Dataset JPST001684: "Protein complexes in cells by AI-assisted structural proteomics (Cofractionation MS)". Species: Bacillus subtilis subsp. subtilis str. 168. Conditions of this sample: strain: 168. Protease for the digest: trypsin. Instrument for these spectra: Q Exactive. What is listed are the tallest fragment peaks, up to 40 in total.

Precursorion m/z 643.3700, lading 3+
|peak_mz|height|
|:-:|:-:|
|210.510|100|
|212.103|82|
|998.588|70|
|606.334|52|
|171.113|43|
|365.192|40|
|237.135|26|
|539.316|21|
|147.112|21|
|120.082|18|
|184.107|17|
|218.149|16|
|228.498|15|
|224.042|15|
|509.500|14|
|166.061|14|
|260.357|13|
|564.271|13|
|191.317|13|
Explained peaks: y1 at 147.112, y2 at 218.149, y9 at 998.588, b2 at 237.135, b3 at 365.192, b5 at 606.334, internal PTVQL at 539.316
Proposed sequence: VHQLQPNLPTVQLLEAK, highly likely, 90%
Chemical formula: C87H146N24O25 | Mass error: -0.5 ppm | Bonds covered: 6 of 16